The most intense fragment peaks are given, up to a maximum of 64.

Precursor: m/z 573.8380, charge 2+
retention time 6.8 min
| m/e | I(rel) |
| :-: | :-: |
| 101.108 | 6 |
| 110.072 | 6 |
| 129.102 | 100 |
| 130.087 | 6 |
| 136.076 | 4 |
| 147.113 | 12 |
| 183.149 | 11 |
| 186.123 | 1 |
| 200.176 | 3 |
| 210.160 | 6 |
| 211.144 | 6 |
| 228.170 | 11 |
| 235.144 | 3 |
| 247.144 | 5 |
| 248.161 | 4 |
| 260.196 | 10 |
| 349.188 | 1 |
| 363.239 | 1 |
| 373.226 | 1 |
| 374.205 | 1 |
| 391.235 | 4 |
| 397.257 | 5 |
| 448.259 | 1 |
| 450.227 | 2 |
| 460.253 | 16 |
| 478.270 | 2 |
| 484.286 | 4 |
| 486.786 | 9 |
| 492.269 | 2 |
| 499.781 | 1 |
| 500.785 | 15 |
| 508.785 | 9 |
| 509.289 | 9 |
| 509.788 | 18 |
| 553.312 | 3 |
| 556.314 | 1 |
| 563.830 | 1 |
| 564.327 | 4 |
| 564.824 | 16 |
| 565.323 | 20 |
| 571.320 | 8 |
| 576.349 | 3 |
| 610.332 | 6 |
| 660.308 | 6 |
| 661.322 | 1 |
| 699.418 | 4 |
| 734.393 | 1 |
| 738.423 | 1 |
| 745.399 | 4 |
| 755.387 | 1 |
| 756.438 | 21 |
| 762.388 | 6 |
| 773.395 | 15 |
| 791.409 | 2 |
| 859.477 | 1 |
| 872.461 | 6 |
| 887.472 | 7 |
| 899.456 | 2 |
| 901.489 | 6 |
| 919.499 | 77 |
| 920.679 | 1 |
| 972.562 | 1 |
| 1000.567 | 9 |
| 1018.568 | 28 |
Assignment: KVYGKSSHLK
Confidence: 99%
PTMs: none; Monoisotopic mass: 1145.6557 Da; Observed mass: 1145.661 Da
Peak labels: a1 (101.108), imm(H) (110.072), y1-H2O (129.102), y1-NH3 (130.087), imm(Y) (136.076), y1 (147.113), int(GK) (186.123), a2 (200.176), b2-H2O (210.160), b2-NH3 (211.144), b2 (228.170), y2 (260.196), int(YGK) (349.188), a3 (363.239), b3-H2O (373.226), b3-NH3 (374.205), b3 (391.235), y3 (397.257), b4 (448.259), y8^2 (460.253), y4 (484.286), b9-NH3^2 (492.269), b9^2 (500.785), y9^2 (509.788), y5-H2O (553.312), precursor-H2O^2 (564.824), precursor-NH3^2 (565.323), y5 (571.320), b5 (576.349), y6 (699.418), y7-H2O (738.423), y7 (756.438), a8 (859.477), b8 (887.472), y8-H2O (901.489), y8 (919.499), a9 (972.562), b9 (1000.567), y9 (1018.568)

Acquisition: The specimen is from Homo sapiens. The sample: strain: SUP-B15; material: cells; extract: HLA class I bound peptides (immunoprecipitation); method: Q Exactive. The experiment used HCD for fragmentation.